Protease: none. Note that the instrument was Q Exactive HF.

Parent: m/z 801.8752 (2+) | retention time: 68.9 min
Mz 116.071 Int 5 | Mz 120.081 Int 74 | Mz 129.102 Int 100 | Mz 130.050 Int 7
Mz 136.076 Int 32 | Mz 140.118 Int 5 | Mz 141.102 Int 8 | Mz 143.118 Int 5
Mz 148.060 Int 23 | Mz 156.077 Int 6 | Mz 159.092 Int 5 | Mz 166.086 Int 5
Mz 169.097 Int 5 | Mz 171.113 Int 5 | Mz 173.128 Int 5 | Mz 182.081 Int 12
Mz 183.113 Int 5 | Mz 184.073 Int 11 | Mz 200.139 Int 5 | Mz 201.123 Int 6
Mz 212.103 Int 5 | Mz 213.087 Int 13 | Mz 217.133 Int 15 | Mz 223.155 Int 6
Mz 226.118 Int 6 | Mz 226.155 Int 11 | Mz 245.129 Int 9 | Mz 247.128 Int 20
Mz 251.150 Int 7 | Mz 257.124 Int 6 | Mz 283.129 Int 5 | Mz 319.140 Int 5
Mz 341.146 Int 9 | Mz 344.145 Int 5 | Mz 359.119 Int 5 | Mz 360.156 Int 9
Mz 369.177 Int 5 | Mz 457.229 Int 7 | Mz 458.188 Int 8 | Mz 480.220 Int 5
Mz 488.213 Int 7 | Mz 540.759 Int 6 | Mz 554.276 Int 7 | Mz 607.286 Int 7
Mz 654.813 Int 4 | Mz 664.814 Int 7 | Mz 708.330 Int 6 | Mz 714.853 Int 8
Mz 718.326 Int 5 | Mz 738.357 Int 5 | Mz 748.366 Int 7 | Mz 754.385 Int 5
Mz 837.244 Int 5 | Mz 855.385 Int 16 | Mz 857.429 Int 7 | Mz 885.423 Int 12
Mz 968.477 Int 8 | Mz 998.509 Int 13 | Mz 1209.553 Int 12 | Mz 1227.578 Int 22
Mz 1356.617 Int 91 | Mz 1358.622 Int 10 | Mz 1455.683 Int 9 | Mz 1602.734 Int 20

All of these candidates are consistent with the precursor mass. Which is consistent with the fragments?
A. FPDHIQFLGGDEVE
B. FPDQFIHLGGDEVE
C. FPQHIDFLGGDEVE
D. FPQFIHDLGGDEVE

Chosen: B (FPDQFIHLGGDEVE).

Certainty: near certain
Fragment annotation:
120.081 → immonium F
130.050 → y1-H2O
143.118 → LG-CO internal
148.060 → y1
171.113 → LG internal
213.087 → PD internal
217.133 → a2
223.155 → IH-CO internal
245.129 → b2
247.128 → y2
251.150 → IH internal
341.146 → PDQ internal
344.145 → DEV internal
359.119 → GGDE internal
360.156 → b3
488.213 → b4
718.326 → y7
738.357 → PDQFIH internal
748.366 → b6
855.385 → y8
857.429 → a7
885.423 → b7
968.477 → y9
998.509 → b8
1227.578 → b11
1356.617 → b12
1358.622 → y12
1455.683 → b13
1602.734 → parent